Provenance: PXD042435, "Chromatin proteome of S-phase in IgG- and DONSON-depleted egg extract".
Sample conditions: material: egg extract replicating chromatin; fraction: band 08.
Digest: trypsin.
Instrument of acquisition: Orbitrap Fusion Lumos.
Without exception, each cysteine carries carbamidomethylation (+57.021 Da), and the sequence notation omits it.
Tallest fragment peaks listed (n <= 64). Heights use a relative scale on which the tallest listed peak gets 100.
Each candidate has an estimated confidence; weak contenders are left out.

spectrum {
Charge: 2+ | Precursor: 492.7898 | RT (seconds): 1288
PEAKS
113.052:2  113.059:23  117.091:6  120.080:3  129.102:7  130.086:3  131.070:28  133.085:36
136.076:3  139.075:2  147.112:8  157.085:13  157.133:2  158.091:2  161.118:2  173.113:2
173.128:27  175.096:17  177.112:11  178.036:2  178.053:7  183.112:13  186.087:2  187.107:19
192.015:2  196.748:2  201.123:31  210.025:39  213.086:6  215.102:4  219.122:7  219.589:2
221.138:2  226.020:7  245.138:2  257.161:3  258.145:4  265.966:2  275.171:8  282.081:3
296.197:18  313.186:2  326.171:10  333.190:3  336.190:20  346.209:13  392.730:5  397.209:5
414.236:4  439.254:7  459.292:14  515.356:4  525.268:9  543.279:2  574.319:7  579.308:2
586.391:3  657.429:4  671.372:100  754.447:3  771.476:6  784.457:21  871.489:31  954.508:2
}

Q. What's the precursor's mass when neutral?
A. The neutral mass is 983.565 Da, from (m/z − 1.00728) × 2.

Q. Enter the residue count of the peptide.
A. The peptide is 9 residues long.

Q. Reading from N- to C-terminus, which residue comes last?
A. K = lysine.

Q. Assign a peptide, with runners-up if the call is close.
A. ISLPDIAQK [secure, 99%]

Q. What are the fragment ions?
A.
m/z 671.372: y6
m/z 871.489: y8
m/z 201.123: b2
m/z 173.128: a2
m/z 784.457: y7
m/z 336.190: y6^2+
m/z 296.197: b3-H2O
m/z 459.292: y4
m/z 183.112: b2-H2O
m/z 346.209: y3
m/z 326.171: internal LPD
m/z 525.268: internal PDIAQ
m/z 147.112: y1
m/z 275.171: y2
m/z 574.319: y5
m/z 439.254: internal LPDI
m/z 129.102: y1-H2O
m/z 213.086: internal PD
m/z 392.730: y7^2+
m/z 397.209: internal PDIA
m/z 258.145: y2-NH3
m/z 257.161: y2-H2O
m/z 130.086: y1-NH3
m/z 313.186: internal IAQ
Likely interfering peptide: DVNAAIAAIK, charge 2, m/z 493.29; its peaks: b2 215.102, y5 515.356, y6 586.391, y7 657.429, y8 771.476